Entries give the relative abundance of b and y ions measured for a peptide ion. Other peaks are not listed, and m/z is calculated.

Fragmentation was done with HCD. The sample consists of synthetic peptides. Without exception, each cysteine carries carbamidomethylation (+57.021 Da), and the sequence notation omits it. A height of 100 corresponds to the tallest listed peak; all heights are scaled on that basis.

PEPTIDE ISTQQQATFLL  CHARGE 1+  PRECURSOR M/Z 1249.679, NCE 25
430.230  5 <b4>
558.288  22 <b5>
686.347  37 <b6>
692.398  14 <y6>
757.384  61 <b7>
820.456  12 <y7>
858.432  34 <b8>
948.515  4 <y8>
1005.500  100 <b9>
1049.563  4 <y9>
1118.584  81 <b10>

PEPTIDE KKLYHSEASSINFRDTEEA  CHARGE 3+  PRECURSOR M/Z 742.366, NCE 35
129.102  100 <b2 2+>
219.098  3 <y2>
257.197  13 <b2>
335.705  3 <b5 2+>
370.281  8 <b3>
379.221  5 <b6 2+>
443.743  12 <b7 2+>
479.261  15 <b8 2+>
522.777  14 <b9 2+>
533.345  7 <b4>
566.293  15 <b10 2+>
622.835  3 <b11 2+>
670.404  17 <b5>
679.857  3 <b12 2+>
720.316  13 <y6>
757.436  3 <b6>
778.347  4 <y14 2+>
867.384  23 <y7>
886.478  4 <b7>
888.955  6 <b15 2+>
939.479  5 <b16 2+>
957.515  7 <b8>
981.427  50 <y8>
1004.000  10 <b17 2+>
1044.547  5 <b9>
1068.521  4 <b18 2+>
1094.511  12 <y9>
1131.579  7 <b10>
1181.543  14 <y10>
1268.575  10 <y11>

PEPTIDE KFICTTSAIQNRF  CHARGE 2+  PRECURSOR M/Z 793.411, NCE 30
166.086  4 <y1>
276.171  31 <b2>
322.187  5 <y2>
389.255  42 <b3>
436.230  11 <y3>
549.285  11 <b4>
564.289  28 <y4>
599.288  4 <y10 2+>
650.333  7 <b5>
655.830  3 <y11 2+>
677.373  21 <y5>
710.872  10 <b12 2+>
748.410  25 <y6>
751.381  5 <b6>
835.442  40 <y7>
838.413  4 <b7>
909.450  8 <b8>
936.490  48 <y8>
1022.534  5 <b9>
1037.537  61 <y9>
1150.593  3 <b10>
1197.568  100 <y10>
1310.652  52 <y11>
1457.721  10 <y12>

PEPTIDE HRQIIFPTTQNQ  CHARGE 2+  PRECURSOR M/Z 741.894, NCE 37
147.076  17 <y1>
261.119  34 <y2>
294.167  17 <b2>
389.178  2 <y3>
398.235  18 <b6 2+>
422.226  11 <b3>
446.761  7 <b7 2+>
490.226  2 <y4>
497.285  6 <b8 2+>
535.310  27 <b4>
547.809  2 <b9 2+>
648.394  66 <b5>
688.326  14 <y6>
795.462  100 <b6>
835.394  6 <y7>
892.515  4 <b7>
993.563  8 <b8>
1094.611  6 <b9>
1222.669  7 <b10>
1336.712  3 <b11>

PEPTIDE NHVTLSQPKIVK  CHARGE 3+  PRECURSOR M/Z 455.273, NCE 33
147.113  54 <y1>
226.616  1 <b4 2+>
246.181  22 <y2>
252.109  100 <b2>
292.710  29 <y5 2+>
326.674  5 <b6 2+>
351.178  49 <b3>
359.265  23 <y3>
400.255  8 <y7 2+>
439.230  1 <b8 2+>
452.225  42 <b4>
456.797  9 <y8 2+>
487.360  10 <y4>
507.321  15 <y9 2+>
556.856  10 <y10 2+>
559.819  8 <b10 2+>
565.309  19 <b5>
584.413  84 <y5>
625.385  2 <y11 2+>
652.341  12 <b6>
712.472  3 <y6>
780.400  8 <b7>
799.504  22 <y7>
912.588  9 <y8>
1013.635  4 <y9>

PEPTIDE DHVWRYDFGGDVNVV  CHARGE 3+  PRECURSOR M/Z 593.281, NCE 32
118.086  26 <y1>
217.155  6 <y2>
253.093  31 <b2>
352.162  16 <b3>
560.254  7 <b8 2+>
617.275  6 <b10 2+>
674.789  100 <b11 2+>
724.323  17 <b12 2+>
781.345  17 <b13 2+>

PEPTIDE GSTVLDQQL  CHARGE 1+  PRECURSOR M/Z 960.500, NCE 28
260.160  96 <y2>
345.177  100 <b4>
388.219  57 <y3>
573.288  53 <b6>
616.330  43 <y5>
701.346  52 <b7>

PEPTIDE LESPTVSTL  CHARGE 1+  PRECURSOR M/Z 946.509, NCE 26
330.166  14 <b3>
528.266  13 <b5>
617.350  100 <y6>
627.335  88 <b6>
704.383  70 <y7>
714.367  30 <b7>
815.415  20 <b8>

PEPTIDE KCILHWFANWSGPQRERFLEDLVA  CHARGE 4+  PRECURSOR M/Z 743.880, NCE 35
189.123  20 <y2>
289.133  14 <b2>
326.684  16 <b5 2+>
402.217  11 <b3>
419.723  23 <b6 2+>
493.257  15 <b7 2+>
515.301  21 <b4>
528.776  13 <b8 2+>
585.797  9 <b9 2+>
652.360  100 <b5>
736.896  5 <y12 2+>
765.407  10 <y13 2+>
808.923  43 <y14 2+>
820.073  5 <y20 3+>
838.439  9 <b6>
891.104  46 <b21 3+>
901.963  18 <y15 2+>
928.799  10 <b22 3+>
948.806  6 <y23 3+>
958.984  29 <y16 2+>
985.508  5 <b7>
994.503  57 <y17 2+>
1068.037  49 <y18 2+>
1161.077  24 <y19 2+>

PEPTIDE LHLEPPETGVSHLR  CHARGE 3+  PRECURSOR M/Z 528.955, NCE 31
175.119  53 <y1>
247.142  11 <b4 2+>
251.150  78 <b2>
364.234  24 <b3>
493.277  14 <b4>
498.267  32 <y9 2+>
512.294  48 <y4>
546.793  100 <y10 2+>
590.330  38 <b5>
668.384  35 <y6>
769.432  33 <y7>
898.474  15 <y8>
995.527  14 <y9>

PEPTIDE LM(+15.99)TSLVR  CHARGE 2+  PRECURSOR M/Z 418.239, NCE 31
175.119  15 <y1>
261.127  8 <b2>
274.187  5 <y2>
361.697  3 <y6 2+>
362.174  2 <b3>
387.271  6 <y3>
474.303  22 <y4>
575.351  100 <y5>
722.387  22 <y6>

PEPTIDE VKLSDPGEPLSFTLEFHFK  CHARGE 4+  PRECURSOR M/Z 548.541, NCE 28
147.113  2 <y1>
228.171  7 <b2>
272.160  2 <b5 2+>
289.658  2 <y4 2+>
294.181  8 <y2>
320.687  7 <b6 2+>
341.255  2 <b3>
349.198  6 <b7 2+>
354.179  1 <y5 2+>
410.721  2 <y6 2+>
413.719  17 <b8 2+>
428.287  4 <b4>
431.240  6 <y3>
455.912  65 <y11 3+>
461.245  4 <y7 2+>
462.245  2 <b9 2+>
518.787  1 <b10 2+>
534.779  5 <y8 2+>
543.314  30 <b5>
550.284  6 <y14 3+>
578.295  31 <y9 2+>
578.309  31 <y4>
634.837  9 <y10 2+>
635.838  3 <b12 2+>
640.366  1 <b6>
683.364  100 <y11 2+>
686.361  1 <b13 2+>
697.388  32 <b7>
707.351  18 <y5>
747.885  2 <y12 2+>
776.396  3 <y13 2+>
820.435  12 <y6>
824.922  4 <y14 2+>
826.430  32 <b8>
921.483  15 <y7>
923.483  2 <b9>
1068.551  7 <y8>
1155.583  23 <y9>
1268.667  4 <y10>
1270.668  1 <b12>
1365.720  1 <y11>

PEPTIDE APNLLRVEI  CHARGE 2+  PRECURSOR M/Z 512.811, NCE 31
132.102  8 <y1>
169.097  13 <b2>
261.145  1 <y2>
283.140  9 <b3>
333.208  2 <b6 2+>
360.213  1 <y3>
382.742  1 <b7 2+>
396.224  5 <b4>
447.264  5 <b8 2+>
477.293  70 <y8 2+>
509.308  1 <b5>
516.314  21 <y4>
629.398  55 <y5>
665.409  5 <b6>
742.482  48 <y6>
764.478  4 <b7>
856.525  100 <y7>
893.520  8 <b8>
953.578  10 <y8>

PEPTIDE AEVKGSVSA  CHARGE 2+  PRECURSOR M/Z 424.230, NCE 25
177.087  100 <y2>
201.087  48 <b2>
300.155  7 <b3>
379.706  12 <b8 2+>
548.304  18 <y6>
572.304  14 <b6>
647.372  71 <y7>
671.372  78 <b7>
758.404  34 <b8>
776.415  8 <y8>